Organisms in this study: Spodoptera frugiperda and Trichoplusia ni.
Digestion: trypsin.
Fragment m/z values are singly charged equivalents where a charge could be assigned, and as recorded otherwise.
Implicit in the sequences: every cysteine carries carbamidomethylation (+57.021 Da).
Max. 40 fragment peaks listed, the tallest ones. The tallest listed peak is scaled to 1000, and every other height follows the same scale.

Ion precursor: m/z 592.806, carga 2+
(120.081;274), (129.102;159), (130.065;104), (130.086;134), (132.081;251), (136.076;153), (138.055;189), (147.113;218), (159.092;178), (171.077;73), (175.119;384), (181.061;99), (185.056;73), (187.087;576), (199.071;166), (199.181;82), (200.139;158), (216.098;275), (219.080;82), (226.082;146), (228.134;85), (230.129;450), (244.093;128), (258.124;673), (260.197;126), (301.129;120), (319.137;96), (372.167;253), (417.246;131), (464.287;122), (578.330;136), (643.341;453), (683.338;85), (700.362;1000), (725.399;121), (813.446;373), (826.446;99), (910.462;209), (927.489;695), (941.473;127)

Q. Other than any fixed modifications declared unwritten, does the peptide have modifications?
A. No modifications to list.

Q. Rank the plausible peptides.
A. AWNLGPEIER
Conf.: high, 99%
Alternative assignments: nothing close

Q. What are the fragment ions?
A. 159.092 = W immonium | 175.119 = y1 | 200.139 = internal NL-28 | 228.134 = internal NL | 230.129 = a2 | 258.124 = b2 | 301.129 = internal WN | 372.167 = b3 | 417.246 = y3 | 643.341 = y5 | 683.338 = y6-17 | 700.362 = y6 | 813.446 = y7 | 910.462 = y8-17 | 927.489 = y8

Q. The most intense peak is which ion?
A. For m/z 700.362, the assignment is y6: the last 6 residues (GPEIER), charge 1+.

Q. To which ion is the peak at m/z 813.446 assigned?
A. The ion y7 gives the peak at m/z 813.446; it corresponds to the last 7 residues (LGPEIER), charge 1+.